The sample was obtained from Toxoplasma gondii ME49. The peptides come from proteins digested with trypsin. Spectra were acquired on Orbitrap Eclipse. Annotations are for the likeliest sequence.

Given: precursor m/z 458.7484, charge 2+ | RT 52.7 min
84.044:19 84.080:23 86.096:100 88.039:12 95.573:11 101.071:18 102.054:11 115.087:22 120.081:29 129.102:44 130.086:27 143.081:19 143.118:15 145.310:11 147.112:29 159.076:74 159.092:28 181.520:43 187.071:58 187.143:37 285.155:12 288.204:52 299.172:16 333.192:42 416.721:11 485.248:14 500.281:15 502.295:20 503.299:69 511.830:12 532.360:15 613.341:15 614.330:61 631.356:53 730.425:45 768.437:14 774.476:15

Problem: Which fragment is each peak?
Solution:
immonium Q-NH3 84.044
immonium K-NH3 84.080
immonium L/I 86.096
a(1) 88.039
immonium Q 101.071
y(1)-H2O 129.102
y(1)-NH3 130.086
y(1) 147.112
a(2) 159.076
immonium W 159.092
b(2) 187.071
internal VQG 285.155
internal AVQ 299.172
y(2) 333.192
internal QGLW 485.248
y(4) 503.299
y(5)-NH3 614.330
y(5) 631.356
y(6) 730.425

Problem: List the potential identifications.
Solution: DAVQGLWK
Chance of being right: 0.99
Next best: none

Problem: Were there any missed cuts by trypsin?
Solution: No.

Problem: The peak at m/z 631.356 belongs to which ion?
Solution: The identity of the m/z 631.356 peak is y(5): the last 5 residues (QGLWK), charge 1+.

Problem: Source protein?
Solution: Uncharacterized protein (TGME49_260520, S8F4B9), residues 373 to 380.